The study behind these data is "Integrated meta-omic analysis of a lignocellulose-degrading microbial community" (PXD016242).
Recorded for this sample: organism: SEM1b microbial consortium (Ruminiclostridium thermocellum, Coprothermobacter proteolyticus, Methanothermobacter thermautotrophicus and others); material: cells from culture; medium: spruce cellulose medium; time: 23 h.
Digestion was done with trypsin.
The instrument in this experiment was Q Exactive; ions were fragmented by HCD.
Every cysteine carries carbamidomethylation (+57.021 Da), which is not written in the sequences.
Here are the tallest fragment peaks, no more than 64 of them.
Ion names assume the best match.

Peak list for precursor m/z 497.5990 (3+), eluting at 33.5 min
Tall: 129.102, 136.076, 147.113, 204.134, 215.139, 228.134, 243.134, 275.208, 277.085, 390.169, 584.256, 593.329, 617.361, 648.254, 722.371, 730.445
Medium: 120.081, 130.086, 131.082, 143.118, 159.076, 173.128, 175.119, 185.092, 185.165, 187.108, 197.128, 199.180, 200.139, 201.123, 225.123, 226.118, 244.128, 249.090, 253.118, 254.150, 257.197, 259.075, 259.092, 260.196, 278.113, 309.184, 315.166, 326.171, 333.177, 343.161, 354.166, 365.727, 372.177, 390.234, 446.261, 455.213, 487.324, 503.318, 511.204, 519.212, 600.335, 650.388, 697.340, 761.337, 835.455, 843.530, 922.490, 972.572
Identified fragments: y1-H2O 129.102; y5 617.361; y2 275.208; y1 147.113; y6 730.445; b5-CH4SO 584.256; b2 277.085; b5 648.254; b3 390.169; y1-NH3 130.086; y3 390.234; b6-CH4SO 697.340; y5-NH3 600.335; y4 503.318; internal Q[Deamidated]LE 372.177; b4 519.212; b3-CH4SO 326.171; a2 249.090; y3-NH3^2+ 187.108; internal NLD 343.161; y2-H2O 257.197; b6 761.337; y5^2+ 309.184; internal Q[Deamidated]LE-H2O 354.166; y6^2+ 365.727; y7 843.530; b4-CH4SO 455.213; y8 972.572; b2-H2O 259.075
First choice: M[Oxidation]Q[Deamidated]LEEIINLDKK
Conf.: 0.99
Molecular formula: C64H111N15O23S
Mass error: +3.6 ppm
Intensity explained: 52%
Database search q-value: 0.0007
Taxon: Acetivibrio thermocellus